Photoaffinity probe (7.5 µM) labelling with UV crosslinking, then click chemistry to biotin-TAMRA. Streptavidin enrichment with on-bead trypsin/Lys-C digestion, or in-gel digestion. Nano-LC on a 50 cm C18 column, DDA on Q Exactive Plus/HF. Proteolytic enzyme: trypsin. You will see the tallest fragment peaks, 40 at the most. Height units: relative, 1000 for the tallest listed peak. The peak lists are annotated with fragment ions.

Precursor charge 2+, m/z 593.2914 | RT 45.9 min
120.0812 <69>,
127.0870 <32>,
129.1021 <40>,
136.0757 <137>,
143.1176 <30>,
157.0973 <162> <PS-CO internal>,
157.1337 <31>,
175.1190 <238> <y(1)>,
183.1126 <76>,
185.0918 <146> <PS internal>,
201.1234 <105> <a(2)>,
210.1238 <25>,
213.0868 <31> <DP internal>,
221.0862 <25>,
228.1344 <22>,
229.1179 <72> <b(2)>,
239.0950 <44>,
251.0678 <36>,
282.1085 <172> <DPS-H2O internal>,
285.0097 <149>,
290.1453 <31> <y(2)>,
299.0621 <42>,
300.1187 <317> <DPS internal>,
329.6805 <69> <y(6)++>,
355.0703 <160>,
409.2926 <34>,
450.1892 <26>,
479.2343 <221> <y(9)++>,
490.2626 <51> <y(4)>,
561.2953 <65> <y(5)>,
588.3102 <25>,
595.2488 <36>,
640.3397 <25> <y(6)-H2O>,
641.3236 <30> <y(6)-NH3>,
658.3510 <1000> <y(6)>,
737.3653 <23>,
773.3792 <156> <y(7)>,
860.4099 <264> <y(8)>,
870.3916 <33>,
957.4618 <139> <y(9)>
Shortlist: {"LDPSDPASIDR": 0.99}
Modified residues: none
Mass error: +0.8 ppm
Backbone bonds with an ion: 8 of 10
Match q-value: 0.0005
Species: Echinicola pacifica